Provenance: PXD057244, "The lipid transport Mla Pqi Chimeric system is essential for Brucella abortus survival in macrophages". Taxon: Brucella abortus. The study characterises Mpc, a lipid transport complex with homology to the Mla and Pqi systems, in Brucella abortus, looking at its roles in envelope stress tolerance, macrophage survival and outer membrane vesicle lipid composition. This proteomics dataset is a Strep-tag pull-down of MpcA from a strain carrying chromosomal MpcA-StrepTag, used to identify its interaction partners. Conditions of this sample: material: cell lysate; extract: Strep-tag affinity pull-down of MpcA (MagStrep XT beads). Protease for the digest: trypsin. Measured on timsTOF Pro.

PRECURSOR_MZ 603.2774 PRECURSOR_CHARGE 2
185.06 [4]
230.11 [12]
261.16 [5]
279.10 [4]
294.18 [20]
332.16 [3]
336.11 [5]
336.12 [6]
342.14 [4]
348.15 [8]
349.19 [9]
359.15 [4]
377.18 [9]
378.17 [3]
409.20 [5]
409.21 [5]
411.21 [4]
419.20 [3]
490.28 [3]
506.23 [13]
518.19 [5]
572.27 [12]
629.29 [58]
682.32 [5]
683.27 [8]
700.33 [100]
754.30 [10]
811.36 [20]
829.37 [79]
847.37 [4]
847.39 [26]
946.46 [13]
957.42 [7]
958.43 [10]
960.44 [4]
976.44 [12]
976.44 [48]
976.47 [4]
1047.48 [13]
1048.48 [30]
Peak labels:
294.18 y2 +FK
409.21 y3 +D
572.27 y4 +Y
629.29 y5 +G
700.33 y6 +A
829.37 y7 +E
976.44 y8 +F
1047.48 y9 +A
230.11 b3 +SAA
377.18 b4 +F
506.23 b5 +E
682.32 y6-H2O
811.36 y7-H2O
958.43 y8-H2O
349.19 a4
348.15 AFE internal
Sequence: SAAFEAGYDFK
Estimated probability: 99%
Lower-ranked matches: none close
PTMs: none
Chemical formula: C56H76N12O18
Theoretical neutral mass: 1204.5401 Da
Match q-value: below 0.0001
Protein match: Hypothetical fatty oxidation complex, beta subunit (BruAb2_0438, Q578S2)
Location: 71-81
Taxon: Brucella abortus
Precursor neutral mass: 1204.540 Da
Stretches of unproven order: S1-A2, F10-K11